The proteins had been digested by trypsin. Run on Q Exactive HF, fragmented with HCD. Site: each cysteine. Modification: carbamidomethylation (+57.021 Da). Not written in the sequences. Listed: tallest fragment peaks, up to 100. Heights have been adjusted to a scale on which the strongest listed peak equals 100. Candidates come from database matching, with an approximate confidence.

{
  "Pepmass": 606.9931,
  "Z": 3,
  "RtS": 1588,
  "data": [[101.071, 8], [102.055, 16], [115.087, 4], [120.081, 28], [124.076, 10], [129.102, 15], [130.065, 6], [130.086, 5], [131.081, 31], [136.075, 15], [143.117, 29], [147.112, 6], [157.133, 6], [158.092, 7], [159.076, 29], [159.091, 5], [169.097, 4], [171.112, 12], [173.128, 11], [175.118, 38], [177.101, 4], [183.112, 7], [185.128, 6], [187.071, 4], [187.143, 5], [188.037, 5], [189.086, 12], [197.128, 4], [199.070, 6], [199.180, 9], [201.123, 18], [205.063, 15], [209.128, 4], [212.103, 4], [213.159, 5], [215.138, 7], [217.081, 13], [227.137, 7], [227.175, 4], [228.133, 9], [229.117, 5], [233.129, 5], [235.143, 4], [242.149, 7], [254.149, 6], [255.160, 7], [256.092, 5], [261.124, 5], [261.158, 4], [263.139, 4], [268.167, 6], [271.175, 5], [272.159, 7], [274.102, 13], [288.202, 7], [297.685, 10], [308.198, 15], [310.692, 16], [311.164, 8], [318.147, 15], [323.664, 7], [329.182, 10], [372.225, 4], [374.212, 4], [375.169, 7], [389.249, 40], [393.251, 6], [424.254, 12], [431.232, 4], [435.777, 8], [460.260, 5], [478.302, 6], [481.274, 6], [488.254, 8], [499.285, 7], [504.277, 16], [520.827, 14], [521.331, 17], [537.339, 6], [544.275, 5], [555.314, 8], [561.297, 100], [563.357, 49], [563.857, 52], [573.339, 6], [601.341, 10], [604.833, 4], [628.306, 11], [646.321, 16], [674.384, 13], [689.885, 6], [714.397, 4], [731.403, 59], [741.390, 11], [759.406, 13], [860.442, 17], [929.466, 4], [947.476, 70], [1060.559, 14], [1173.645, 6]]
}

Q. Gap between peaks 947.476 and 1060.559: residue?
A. That is a gap of 113.083, so it matches leucine or isoleucine (L/I) (residue mass 113.084).

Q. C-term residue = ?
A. Arginine (R)

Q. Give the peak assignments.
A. y1 +R = 175.12; y2 +L = 288.20; y3 +T = 389.25; y4 +D = 504.28; y5 +G = 561.30; y6 +I = 674.38; y7 +G = 731.40; y8 +E = 860.44; y9 +S = 947.48; y10 +L = 1060.56; y11 +L = 1173.65; b2 +SA = 159.08; b3 +I = 272.16; b4 +G = 329.18; b6 +LG = 499.29; b7 +M[+15.9949] = 646.32; b8 +L = 759.41; y1-NH3 = 158.09; y2-NH3 = 271.18; y3-NH3 = 372.23; y5-NH3 = 544.28; y9-H2O = 929.47; b3-H2O = 254.15; b5-H2O = 424.25; b6-H2O = 481.27; b7-H2O = 628.31; b8-H2O = 741.39; a2 = 131.08; int(IG-CO) = 143.12; int(AI-CO) = 157.13; int(IG) = 171.11; int(LS-CO) = 173.13; int(LS-H2O) = 183.11; int(AI) = 185.13; int(EG) = 187.07; int(TL-CO) = 187.14; int(SE-CO) = 189.09; int(TL-H2O) = 197.13; int(SE-H2O) = 199.07; int(LL-CO) = 199.18; int(LS) = 201.12; int(GM[+15.9949]) = 205.06; int(TL) = 215.14; int(SE) = 217.08; int(LL) = 227.18; int(GLG) = 228.13; int(M[+15.9949]L-CO) = 233.13; int(AIG) = 242.15; int(SEG-H2O) = 256.09; int(M[+15.9949]L) = 261.12; int(SEG) = 274.10; int(LGM[+15.9949]) = 318.15; int(M[+15.9949]LL) = 374.21; int(GLGM[+15.9949]) = 375.17; int(LGM[+15.9949]L) = 431.23; immonium E = 102.06

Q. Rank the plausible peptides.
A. SAIGLGM[+15.9949]LLSEGIGDTLR
Estimated confidence: high

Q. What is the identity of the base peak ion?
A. The annotation at m/z 561.297 is y5, which stands for the last 5 residues (GDTLR), charge 1+.

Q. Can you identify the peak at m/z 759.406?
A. The peak at m/z 759.406 belongs to b8, i.e. the first 8 residues (SAIGLGML), charge 1+.